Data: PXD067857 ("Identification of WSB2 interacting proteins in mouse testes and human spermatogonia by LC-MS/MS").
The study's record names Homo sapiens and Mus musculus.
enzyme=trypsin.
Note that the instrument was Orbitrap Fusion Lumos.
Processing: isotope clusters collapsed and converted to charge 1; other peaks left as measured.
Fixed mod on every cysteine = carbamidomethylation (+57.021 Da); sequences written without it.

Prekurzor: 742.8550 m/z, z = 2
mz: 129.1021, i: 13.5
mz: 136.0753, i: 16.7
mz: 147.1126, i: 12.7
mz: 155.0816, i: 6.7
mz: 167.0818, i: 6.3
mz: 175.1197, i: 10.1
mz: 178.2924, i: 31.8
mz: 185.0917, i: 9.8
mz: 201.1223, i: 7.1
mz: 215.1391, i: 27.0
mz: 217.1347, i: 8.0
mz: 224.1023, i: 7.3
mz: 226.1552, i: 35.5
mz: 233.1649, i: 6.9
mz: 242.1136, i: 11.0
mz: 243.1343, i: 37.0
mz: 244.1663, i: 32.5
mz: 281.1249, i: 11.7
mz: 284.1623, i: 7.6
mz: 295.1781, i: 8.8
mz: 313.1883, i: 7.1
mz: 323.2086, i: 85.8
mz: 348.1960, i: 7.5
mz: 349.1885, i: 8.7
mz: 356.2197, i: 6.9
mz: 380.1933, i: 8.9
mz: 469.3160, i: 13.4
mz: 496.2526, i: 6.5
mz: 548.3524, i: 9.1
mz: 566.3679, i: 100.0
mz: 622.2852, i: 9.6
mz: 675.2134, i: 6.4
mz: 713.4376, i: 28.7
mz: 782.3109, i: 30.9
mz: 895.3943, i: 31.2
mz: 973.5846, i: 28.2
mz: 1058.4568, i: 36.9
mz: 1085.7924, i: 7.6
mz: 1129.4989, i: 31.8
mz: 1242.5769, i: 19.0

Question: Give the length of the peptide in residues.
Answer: Residue count: 11.

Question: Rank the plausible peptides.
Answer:
1. IELAYLCTCWR: 99%

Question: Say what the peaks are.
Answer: 136.0753 imm Y | 175.1197 y1 | 215.1391 a2 | 243.1343 b2 | 348.1960 LAY internal | 356.2197 b3 | 622.2852 y4 | 782.3109 y5 | 895.3943 y6 | 1058.4568 y7 | 1129.4989 y8 | 1242.5769 y9